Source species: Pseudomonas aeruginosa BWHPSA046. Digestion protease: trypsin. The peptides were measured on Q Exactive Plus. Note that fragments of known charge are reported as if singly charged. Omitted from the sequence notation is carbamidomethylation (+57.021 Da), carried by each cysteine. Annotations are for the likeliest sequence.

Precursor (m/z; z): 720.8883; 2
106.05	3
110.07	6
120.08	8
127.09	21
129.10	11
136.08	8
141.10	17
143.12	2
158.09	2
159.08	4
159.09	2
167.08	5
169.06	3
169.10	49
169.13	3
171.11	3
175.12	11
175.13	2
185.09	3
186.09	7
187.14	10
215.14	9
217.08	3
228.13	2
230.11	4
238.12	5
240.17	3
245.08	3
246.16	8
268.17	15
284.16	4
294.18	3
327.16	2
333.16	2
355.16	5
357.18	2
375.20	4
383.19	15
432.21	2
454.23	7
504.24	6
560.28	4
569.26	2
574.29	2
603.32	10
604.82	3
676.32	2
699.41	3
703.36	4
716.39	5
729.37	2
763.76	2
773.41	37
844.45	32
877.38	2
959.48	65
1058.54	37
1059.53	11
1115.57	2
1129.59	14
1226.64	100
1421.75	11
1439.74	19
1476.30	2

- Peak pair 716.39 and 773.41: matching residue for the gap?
  Between the peaks lies a gap of 57.02, matching glycine (G), for which the residue mass is 57.02.

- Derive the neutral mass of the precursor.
  The neutral mass is 1439.762 Da, from (m/z − 1.00728) × 2.

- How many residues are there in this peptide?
  Number of residues: 14.

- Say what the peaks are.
  175.12: y1; 246.16: y2; 375.20: y3; 504.24: y4; 603.32: y5; 716.39: y6; 773.41: y7; 844.45: y8; 959.48: y9; 1058.54: y10; 1129.59: y11; 1226.64: y12; 215.14: b2; 158.09: y1-NH3; 357.18: y3-H2O; 604.82: y12-H2O++; 294.18: b3-H2O; 187.14: a2; 141.10: int(PA-CO); 143.12: int(AV-CO); 169.10: int(PA); 171.11: int(AV); 268.17: int(PAV); 383.19: int(PAVD); 454.23: int(PAVDA)

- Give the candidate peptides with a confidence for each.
  LTPAVDAGLVEEAR (very strong)

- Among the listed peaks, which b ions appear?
  b2.

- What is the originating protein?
  N-formylglutamate deformylase (hutG, Q9HU92), residues 25 to 38.

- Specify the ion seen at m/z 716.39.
  That peak, m/z 716.39, is y6: the last 6 residues (LVEEAR), charge 1+.

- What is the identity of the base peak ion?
  Assignment for m/z 1226.64: y12, i.e. the last 12 residues (PAVDAGLVEEAR), charge 1+.